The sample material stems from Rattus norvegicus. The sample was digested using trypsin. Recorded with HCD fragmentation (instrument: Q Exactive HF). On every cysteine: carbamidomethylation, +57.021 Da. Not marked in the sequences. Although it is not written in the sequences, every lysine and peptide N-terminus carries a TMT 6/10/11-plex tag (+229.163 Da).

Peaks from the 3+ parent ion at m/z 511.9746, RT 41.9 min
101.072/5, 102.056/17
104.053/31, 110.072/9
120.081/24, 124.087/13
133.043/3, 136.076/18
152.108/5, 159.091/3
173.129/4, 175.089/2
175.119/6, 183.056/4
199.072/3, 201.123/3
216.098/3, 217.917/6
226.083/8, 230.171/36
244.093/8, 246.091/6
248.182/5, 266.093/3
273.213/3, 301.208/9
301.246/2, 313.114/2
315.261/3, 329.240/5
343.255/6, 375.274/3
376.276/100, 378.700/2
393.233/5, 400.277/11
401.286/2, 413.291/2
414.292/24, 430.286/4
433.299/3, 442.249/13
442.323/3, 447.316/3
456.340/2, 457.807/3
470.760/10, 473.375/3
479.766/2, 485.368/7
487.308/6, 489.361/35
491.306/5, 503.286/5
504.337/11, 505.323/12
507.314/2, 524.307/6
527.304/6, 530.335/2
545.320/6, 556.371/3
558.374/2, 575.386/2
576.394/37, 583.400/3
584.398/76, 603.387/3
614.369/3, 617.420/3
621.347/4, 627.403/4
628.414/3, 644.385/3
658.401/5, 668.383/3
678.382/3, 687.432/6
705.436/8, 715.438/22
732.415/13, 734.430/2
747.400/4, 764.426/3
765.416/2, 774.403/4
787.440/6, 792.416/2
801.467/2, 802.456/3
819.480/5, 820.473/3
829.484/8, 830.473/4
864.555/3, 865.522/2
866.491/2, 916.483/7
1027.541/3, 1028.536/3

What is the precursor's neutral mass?
1532.902 Da; that is (m/z − 1.00728) times 3.

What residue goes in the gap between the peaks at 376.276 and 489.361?
Delta = 113.085; match: leucine or isoleucine (L/I) (residue mass 113.084).

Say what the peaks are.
{"102.06": "imm E", "104.05": "imm M", "173.13": "SL-CO internal", "201.12": "SL internal", "216.10": "NE-CO internal", "226.08": "NE-H2O internal", "230.17": "tag ion", "244.09": "NE internal", "246.09": "MN internal", "273.21": "a(1)", "301.21": "b(1)", "376.28": "y(1)", "414.29": "b(2)", "485.37": "a(3)", "489.36": "y(2)", "576.39": "y(3)", "584.40": "b(4)", "705.44": "y(4)", "715.44": "b(5)", "801.47": "y(5)-H2O", "802.46": "y(5)-NH3", "819.48": "y(5)", "829.48": "b(6)", "1027.54": "b(8)-H2O", "1028.54": "b(8)-NH3"}

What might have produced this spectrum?
ALVAMNESLK
Reliability: secure

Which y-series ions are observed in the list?
y1, y2, y3, y4 and y5.

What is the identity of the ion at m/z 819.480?
The ion y(5) gives the peak at m/z 819.480; it corresponds to the last 5 residues (NESLK), charge 1+.

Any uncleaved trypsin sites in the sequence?
Missed cleavages: none.